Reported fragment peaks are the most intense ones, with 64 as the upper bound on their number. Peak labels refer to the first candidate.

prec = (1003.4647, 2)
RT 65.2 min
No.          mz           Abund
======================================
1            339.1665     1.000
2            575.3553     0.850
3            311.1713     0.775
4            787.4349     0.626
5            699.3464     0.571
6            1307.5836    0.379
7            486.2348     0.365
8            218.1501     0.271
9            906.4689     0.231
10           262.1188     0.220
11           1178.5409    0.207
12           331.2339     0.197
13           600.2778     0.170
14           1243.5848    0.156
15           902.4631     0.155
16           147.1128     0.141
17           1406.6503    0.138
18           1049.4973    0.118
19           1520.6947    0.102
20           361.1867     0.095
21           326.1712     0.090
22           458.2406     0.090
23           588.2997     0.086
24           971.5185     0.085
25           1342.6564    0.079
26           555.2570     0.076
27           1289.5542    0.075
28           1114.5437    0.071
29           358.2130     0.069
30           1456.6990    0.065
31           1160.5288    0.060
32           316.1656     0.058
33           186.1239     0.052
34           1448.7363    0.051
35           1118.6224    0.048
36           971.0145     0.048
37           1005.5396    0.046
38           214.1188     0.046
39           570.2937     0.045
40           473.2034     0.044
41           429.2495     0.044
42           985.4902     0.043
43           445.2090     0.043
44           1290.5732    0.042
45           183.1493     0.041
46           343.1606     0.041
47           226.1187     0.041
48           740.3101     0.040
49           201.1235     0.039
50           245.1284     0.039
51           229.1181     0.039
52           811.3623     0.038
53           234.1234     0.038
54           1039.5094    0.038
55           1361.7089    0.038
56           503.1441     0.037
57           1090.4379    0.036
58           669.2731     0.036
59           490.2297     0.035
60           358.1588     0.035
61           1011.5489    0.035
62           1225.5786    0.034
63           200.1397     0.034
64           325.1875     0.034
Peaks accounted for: 147.1128 -> y1 +K, 218.1501 -> y2 +A, 331.2339 -> y3 +L, 575.3553 -> y5 +PF, 787.4349 -> y7 +PD, 902.4631 -> y8 +D, 1049.4973 -> y9 +M[+15.9949], 1178.5409 -> y10 +E, 1307.5836 -> y11 +E, 1406.6503 -> y12 +V, 1520.6947 -> y13 +N, 339.1665 -> b4, 486.2348 -> b5 +F, 600.2778 -> b6 +N, 699.3464 -> b7 +V, 200.1397 -> y2-H2O, 201.1235 -> y2-NH3, 1114.5437 -> y10-CH4SO, 1160.5288 -> y10-H2O, 1243.5848 -> y11-CH4SO, 1342.6564 -> y12-CH4SO, 1456.6990 -> y13-CH4SO, 811.3623 -> b8-NH3, 311.1713 -> a4, 458.2406 -> a5, 186.1239 -> int NV-CO, 214.1188 -> int NV, 229.1181 -> int VE, 234.1234 -> int FN-CO, 245.1284 -> int PF, 262.1188 -> int FN, 343.1606 -> int NVE, 358.1588 -> int VEE, 358.2130 -> int PFL, 361.1867 -> int VFN, 429.2495 -> int PFLA, 490.2297 -> int FNVE, 570.2937 -> int PDPFL
Best hit: [-17.0265]-QAGVFNVEEM[+15.9949]DPDPFLAK (prob. 0.99)
Elemental formula: C90H132N20O30S
Calculated mass: 2004.9139 Da
Mass error: +0.5 ppm
Explained intensity: 84%
Cleavages seen: 12 of 17
From protein: Carboxyaminopropylagmatine dehydrogenase (slr0049, Q55131)
Location: 361-378
Species: Synechocystis sp.
Measured neutral mass: 2004.915 Da

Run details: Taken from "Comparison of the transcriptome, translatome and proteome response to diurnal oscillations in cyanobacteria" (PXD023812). The sample was sourced from Synechocystis sp. PCC 6803 substr. GT-I. Experimental condition: strain: PCC 6803 substrain GT-I; material: cells; medium: BG-11; setting: turbidostat photobioreactor, artificial day-night light regime, 7% CO2. Enzyme: trypsin. Fragment spectra were generated by HCD and measured on Q Exactive HF.